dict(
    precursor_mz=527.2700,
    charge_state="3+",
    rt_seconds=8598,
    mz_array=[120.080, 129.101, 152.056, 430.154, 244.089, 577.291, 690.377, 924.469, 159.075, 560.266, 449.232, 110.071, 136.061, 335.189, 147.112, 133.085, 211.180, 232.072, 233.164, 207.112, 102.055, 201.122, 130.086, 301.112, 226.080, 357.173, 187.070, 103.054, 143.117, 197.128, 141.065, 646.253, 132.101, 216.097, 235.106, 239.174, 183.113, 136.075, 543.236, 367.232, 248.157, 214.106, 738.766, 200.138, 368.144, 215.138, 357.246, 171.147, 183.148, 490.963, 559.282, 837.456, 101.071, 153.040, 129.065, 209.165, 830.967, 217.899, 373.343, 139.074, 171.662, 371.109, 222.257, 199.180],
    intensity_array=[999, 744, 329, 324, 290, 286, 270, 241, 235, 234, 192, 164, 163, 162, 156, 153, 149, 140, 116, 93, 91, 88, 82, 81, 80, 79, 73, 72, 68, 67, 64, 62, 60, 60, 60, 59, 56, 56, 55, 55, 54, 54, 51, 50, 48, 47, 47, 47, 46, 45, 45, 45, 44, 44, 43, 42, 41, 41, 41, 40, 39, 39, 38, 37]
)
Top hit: DANEIISFIQNSTK, high, 99%
Modifications: none | Molecular formula: C68H110N18O25 | Precursor mass error: -0.5 ppm | Bonds covered: 11 of 13 | Protein match: 2,3,4,5-tetrahydropyridine-2,6-dicarboxylate N-acetyltransferase (dapH, O34981) | Location: 5-18 | Taxon: Bacillus subtilis | Order not shown by the fragments: D1-A2, S7-F8
Matched peaks: 101.071 imm Q | 102.055 imm E | 120.080 imm F | 129.101 y1-H2O | 130.086 y1-NH3 | 147.112 y1 | 159.075 a2 | 183.113 internal-IS-H2O | 187.070 b2 | 201.122 internal-IS | 207.112 internal-SF-CO | 216.097 internal-NE-CO | 226.080 internal-NE-H2O | 235.106 internal-SF | 244.089 internal-NE | 248.157 y2 | 301.112 b3 | 335.189 y3 | 357.173 internal-NEI | 430.154 b4 | 449.232 y4 | 543.236 b5 | 559.282 y5-H2O | 560.266 y5-NH3 | 577.291 y5 | 690.377 y6 | 924.469 y8

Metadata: Organism(s): Bacillus subtilis subsp. subtilis str. 168. Experimental condition: strain: 168 trp+; material: cells (intracellular proteins); extract: Lys-C digest; method: Q Exactive, HCD. Note that fragmentation was by HCD.